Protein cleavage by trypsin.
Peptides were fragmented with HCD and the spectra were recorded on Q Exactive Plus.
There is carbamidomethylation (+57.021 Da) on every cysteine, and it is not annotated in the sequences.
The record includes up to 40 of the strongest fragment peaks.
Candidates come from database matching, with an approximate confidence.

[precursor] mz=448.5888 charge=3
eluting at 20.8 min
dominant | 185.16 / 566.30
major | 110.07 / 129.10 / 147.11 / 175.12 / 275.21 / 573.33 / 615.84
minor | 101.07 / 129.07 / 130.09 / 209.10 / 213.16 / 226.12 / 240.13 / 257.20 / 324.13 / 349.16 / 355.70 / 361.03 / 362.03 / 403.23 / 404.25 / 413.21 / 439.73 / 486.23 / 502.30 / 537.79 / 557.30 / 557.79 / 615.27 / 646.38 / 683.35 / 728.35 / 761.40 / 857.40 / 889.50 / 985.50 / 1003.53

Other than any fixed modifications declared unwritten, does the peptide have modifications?
Negative.

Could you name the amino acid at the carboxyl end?
That is lysine (K).

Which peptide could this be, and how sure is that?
{"IVGANKDELEKK": "99%"}

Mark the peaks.
147.11 y1, 275.21 y2, 404.25 y3, 646.38 y5, 761.40 y6, 889.50 y7, 537.79 y9(2+), 566.30 y10(2+), 615.84 y11(2+), 213.16 b2, 129.10 y1-H2O, 130.09 y1-NH3, 257.20 y2-H2O, 557.30 y10-H2O(2+), 557.79 y10-NH3(2+), 185.16 a2, 101.07 internal-GA-CO, 129.07 internal-GA

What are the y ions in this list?
y1, y2, y3, y5, y6, y7, y9, y10 and y11.

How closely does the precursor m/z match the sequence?
With a calculated m/z of 448.5892, the error comes to -0.8 ppm.